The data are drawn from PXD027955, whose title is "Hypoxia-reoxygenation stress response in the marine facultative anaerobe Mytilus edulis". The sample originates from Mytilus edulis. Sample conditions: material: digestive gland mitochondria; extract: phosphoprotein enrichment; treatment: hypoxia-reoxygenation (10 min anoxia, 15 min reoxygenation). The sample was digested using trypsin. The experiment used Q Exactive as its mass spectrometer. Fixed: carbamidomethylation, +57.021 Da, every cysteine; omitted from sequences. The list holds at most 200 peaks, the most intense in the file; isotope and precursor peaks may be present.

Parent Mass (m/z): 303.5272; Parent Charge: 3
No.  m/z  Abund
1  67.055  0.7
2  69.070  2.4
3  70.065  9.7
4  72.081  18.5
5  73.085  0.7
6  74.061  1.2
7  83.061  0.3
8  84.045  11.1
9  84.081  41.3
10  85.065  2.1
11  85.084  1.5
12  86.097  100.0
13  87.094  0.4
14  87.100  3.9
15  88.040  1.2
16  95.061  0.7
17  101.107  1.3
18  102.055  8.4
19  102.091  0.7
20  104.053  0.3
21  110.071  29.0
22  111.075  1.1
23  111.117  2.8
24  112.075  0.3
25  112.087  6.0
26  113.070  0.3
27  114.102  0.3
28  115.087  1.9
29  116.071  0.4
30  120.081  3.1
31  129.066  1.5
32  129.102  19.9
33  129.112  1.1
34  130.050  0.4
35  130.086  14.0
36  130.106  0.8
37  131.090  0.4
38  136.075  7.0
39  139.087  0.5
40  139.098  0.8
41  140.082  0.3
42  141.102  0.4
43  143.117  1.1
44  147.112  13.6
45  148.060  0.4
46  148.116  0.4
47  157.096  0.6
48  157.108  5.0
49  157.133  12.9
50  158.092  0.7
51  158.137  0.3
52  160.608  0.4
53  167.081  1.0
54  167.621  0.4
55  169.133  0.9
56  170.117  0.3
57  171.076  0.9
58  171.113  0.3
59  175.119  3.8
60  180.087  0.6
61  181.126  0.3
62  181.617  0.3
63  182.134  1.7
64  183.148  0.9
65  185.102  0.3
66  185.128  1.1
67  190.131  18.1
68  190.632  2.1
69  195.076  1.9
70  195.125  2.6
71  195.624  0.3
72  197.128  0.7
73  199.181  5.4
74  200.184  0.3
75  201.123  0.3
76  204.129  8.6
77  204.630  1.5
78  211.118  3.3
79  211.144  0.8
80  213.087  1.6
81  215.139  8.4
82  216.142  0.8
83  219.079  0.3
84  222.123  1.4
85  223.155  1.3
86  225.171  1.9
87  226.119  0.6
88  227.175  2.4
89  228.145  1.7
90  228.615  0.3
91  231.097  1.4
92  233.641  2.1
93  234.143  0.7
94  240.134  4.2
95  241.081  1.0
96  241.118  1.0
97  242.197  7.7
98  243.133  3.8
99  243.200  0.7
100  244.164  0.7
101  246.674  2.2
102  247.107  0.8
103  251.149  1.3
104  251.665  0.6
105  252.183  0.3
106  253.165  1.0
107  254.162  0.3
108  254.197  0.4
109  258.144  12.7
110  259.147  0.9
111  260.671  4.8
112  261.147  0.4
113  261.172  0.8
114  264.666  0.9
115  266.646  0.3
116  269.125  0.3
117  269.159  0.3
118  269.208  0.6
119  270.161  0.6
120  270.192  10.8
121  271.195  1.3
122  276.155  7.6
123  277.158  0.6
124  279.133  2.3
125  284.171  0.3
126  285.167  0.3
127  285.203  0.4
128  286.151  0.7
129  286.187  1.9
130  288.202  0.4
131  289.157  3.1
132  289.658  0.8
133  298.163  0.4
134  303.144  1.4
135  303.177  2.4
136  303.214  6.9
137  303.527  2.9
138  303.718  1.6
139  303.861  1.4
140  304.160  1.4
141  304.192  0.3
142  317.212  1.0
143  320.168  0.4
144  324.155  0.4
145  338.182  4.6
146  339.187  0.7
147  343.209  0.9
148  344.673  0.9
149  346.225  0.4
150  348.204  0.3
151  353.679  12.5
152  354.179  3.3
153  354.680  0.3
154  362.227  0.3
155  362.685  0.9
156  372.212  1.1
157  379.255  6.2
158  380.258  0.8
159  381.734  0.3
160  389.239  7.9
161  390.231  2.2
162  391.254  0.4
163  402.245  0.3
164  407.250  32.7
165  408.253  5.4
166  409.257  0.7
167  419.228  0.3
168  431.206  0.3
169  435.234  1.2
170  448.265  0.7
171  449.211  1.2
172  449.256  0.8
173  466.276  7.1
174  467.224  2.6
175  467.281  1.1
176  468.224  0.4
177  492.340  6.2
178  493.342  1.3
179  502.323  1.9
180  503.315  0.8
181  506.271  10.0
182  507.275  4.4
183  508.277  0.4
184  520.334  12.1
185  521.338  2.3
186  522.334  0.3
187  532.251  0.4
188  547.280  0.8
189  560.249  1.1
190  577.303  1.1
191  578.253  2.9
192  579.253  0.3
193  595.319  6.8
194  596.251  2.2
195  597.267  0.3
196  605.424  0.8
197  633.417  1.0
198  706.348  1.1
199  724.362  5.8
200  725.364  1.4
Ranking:
1) IRHIIEK - 0.95
Modified residues: none; Molecular formula: C41H73N13O10; Precursor error: -0.6 ppm; Cleavages seen: 5 of 6; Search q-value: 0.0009; Precursor neutral mass: 907.560 Da
Peaks accounted for:
74.061  y_1^2+
84.045  immonium E-18
84.081  immonium K-17
85.084  immonium K-17 iso1
86.097  immonium L/I
87.100  immonium L/I iso1
101.107  immonium K
102.055  immonium E
110.071  immonium H
111.075  immonium H iso1
112.087  immonium R-17
129.102  y_1-18
129.112  immonium R
130.086  y_1-17
131.090  y_1-17 iso1
147.112  y_1
148.116  y_1 iso1
195.125  y_3^2+
199.181  int(II-28)
200.184  int(II-28) iso1
204.129  b_3^2+
204.630  b_3^2+ iso1
215.139  int(IE-28)
216.142  int(IE-28) iso1
223.155  int(HI-28)
227.175  int(II)
242.197  a_2
243.133  int(IE)
243.200  a_2 iso1
251.149  int(HI)
251.665  y_4^2+
252.183  b_2-18
253.165  b_2-17
258.144  y_2-18
259.147  y_2-18 iso1
260.671  b_4^2+
261.172  b_4^2+ iso1
270.192  b_2
271.195  b_2 iso1
276.155  y_2
277.158  y_2 iso1
303.527  precursor^3+
303.861  precursor^3+ iso1
304.192  precursor^3+ iso2
317.212  b_5^2+
372.212  y_3-17
379.255  a_3
380.258  a_3 iso1
381.734  b_6^2+
389.239  y_3
407.250  b_3
408.253  b_3 iso1
409.257  b_3 iso2
492.340  a_4
493.342  a_4 iso1
502.323  y_4
520.334  b_4
521.338  b_4 iso1
605.424  a_5
633.417  b_5